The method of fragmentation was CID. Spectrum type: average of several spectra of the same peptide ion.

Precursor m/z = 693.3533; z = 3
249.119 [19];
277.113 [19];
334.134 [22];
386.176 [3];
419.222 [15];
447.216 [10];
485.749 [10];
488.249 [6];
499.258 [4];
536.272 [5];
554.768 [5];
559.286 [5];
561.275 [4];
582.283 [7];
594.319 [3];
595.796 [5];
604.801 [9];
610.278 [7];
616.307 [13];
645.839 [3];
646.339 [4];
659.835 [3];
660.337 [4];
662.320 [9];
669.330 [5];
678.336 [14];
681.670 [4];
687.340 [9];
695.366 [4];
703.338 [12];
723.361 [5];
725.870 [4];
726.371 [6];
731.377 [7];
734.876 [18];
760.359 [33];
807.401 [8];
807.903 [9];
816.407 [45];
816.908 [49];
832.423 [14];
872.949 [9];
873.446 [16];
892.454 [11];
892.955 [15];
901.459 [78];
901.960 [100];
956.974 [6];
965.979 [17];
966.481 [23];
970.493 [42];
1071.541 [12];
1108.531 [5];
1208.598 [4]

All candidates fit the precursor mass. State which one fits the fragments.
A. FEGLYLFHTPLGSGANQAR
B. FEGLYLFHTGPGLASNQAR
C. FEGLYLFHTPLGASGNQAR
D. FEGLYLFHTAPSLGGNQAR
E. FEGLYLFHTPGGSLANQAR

(A)

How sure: 99%
What each peak is:
488.249,y4
559.286,y5
616.307,y6
703.338,y7
760.359,y8
873.446,y9
970.493,y10
485.749,y10^2
1071.541,y11
536.272,y11^2
1208.598,y12
604.801,y12^2
678.336,y13^2
734.876,y14^2
816.407,y15^2
872.949,y16^2
901.459,y17^2
965.979,y18^2
277.113,b2
334.134,b3
447.216,b4
610.278,b5
723.361,b6
1108.531,b9
554.768,b9^2
659.835,b11^2
595.796,y12-H2O^2
669.330,y13-H2O^2
725.870,y14-H2O^2
807.401,y15-H2O^2
892.454,y17-H2O^2
956.974,y18-H2O^2
249.119,a2
419.222,a4
582.283,a5
695.366,a6
687.340,prec-H2O^3
386.176,internal FHT
499.258,internal LFHT
561.275,internal YLFH
660.337,b11^2 iso1
726.371,y14-H2O^2 iso1
807.903,y15-H2O^2 iso1
816.908,y15^2 iso1
892.955,y17-H2O^2 iso1
901.960,y17^2 iso1
966.481,y18^2 iso1